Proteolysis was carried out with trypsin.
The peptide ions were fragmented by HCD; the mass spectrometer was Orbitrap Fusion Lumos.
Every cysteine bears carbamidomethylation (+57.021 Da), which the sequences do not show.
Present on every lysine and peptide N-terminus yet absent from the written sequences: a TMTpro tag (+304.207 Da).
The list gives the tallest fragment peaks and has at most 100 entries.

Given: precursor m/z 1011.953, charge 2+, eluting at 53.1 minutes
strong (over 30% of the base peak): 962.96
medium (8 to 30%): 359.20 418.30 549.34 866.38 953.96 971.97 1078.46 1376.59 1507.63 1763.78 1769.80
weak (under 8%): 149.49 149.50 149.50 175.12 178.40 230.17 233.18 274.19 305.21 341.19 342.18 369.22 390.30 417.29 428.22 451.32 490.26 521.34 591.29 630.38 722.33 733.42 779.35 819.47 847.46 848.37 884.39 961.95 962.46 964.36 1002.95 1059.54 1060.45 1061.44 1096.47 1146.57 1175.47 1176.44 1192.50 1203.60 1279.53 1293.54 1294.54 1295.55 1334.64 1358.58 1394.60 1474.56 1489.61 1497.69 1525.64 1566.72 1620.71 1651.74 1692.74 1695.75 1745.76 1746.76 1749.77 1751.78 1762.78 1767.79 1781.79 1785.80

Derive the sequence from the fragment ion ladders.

The neutral mass calculated from the precursor m/z 1011.953 and charge 2+ is 2021.891 Da.

y ions in order from the C-terminus, measured from water plus a proton (19.018):
y1 175.12: +156.10 = R
y3 359.20: +184.08 = a mass that would fit P + S
y(n) 964.36: +605.16 = unidentified residues
y(n) 1176.44: +212.08 = a mass that would fit D + P
y(n) 1474.56: +298.12 = unidentified residues
Step from the final y ion to the whole peptide (MH+): 548.34 = a mass that would fit F + P, or L/I + M, after taking off the terminal +304.21

b ladder as read from the N-terminus, with a proton (1.007) as the base:
b1 418.30: +417.29 = L/I with the terminal +304.21
b2 549.34: +131.04 = M
b4 733.42: +184.08 = a mass that would fit P + S
b5 847.46: +114.04 = N
b7 1059.54: +212.08 = a mass that would fit D + P
b8 1146.57: +87.03 = S
b9 1203.60: +57.03 = G
b10 1334.64: +131.04 = M
b11 1497.69: +163.05 = Y

Across the two ladders, b 1497.69 to the complement of y 359.20: 167.02 = S(+79.97)

Result: LM(184.08 Da)N(212.08 Da)SGMYS(ph)(184.08 Da)R, incomplete where a mass is shown. L = Leu or Ile.

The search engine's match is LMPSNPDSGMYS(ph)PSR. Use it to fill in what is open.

Gap 184.08 -> PS (184.085)
Gap 212.08 -> PD (212.080)
Gap 184.08 -> PS (184.085)
The peptide's calculated mass is 2021.891 Da.

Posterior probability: 99%
Ions assigned: 175.12 is y1; 305.21 is tag ion; 341.19 is y3-H2O; 342.18 is y3-NH3; 359.20 is y3; 390.30 is a1; 418.30 is b1; 428.22 is y4-H3PO4; 521.34 is a2; 549.34 is b2; 591.29 is y5-H3PO4; 722.33 is y6-H3PO4; 733.42 is b4; 779.35 is y7-H3PO4; 819.47 is a5; 847.46 is b5; 866.38 is y8-H3PO4; 962.96 is precursor-H3PO4(2+); 964.36 is y8; 1002.95 is precursor-H2O(2+); 1059.54 is b7; 1078.46 is y10-H3PO4; 1146.57 is b8; 1176.44 is y10; 1192.50 is y11-H3PO4; 1203.60 is b9; 1279.53 is y12-H3PO4; 1334.64 is b10; 1376.59 is y13-H3PO4; 1474.56 is y13; 1497.69 is b11; 1507.63 is y14-H3PO4; 1566.72 is b12-H3PO4